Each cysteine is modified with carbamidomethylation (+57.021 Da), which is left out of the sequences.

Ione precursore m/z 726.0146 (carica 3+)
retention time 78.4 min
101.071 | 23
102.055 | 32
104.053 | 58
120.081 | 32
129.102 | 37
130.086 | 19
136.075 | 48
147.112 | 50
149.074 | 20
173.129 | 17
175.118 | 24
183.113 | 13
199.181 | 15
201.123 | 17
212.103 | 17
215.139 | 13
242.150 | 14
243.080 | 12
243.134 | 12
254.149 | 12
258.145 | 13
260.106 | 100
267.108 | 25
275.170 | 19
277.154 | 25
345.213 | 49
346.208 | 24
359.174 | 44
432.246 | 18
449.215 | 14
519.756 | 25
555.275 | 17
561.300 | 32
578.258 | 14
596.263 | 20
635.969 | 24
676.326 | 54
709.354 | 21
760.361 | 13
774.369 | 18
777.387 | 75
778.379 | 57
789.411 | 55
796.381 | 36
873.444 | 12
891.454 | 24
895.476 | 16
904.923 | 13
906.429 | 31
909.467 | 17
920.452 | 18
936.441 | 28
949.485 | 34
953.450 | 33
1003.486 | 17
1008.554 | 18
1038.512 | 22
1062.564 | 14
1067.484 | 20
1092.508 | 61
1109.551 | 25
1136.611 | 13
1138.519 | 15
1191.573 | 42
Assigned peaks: 147.112 [y1] | 275.170 [y2] | 346.208 [y3] | 561.300 [y5] | 676.326 [y6] | 789.411 [y7] | 936.441 [y8] | 1067.484 [y9] | 1138.519 [y10] | 267.108 [b2] | 596.263 [b5] | 709.354 [b6] | 796.381 [b7] | 909.467 [b8] | 1038.512 [b9] | 519.756 [b9^2] | 1109.551 [b10] | 555.275 [b10^2] | 129.102 [y1-H2O] | 130.086 [y1-NH3] | 258.145 [y2-NH3] | 1003.486 [y9-CH4SO] | 449.215 [b4-H2O] | 578.258 [b5-H2O] | 778.379 [b7-H2O] | 891.454 [b8-H2O] | 102.055 [a1] | 173.129 [internal TV-CO] | 183.113 [internal TV-H2O] | 201.123 [internal TV] | 215.139 [internal EL-CO] | 243.134 [internal EL] | 101.071 [imm Q] | 104.053 [imm M]
ID: EHTVELSIEAMM[Oxidation]LDSQAQK
ID confidence: leaning
Next best: EHTVELSIEAM[Oxidation]MLDSQAQK [doubtful]
The site of the modification is ambiguous.

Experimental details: In terms of species, the sample is from Marchantia polymorpha. Thalli with rhizoids ground, urea/DTT extraction, chloroform-methanol precipitation, trypsin digest; pooled library SCX StageTip fractionation; EASY-nLC 1200 C18 nanoLC, Q Exactive Plus, data-dependent Top15 HCD. Conditions of this sample: run type: fraction series; material: thallus with rhizoids; pooled conditions: Tak-1, Tak-2, Mpfer-1, Mpmri-1; extract: strong cation exchange fractionation; fraction: SCX fraction 7. Protease used: trypsin. Spectra from Q Exactive Plus, fragmentation method HCD.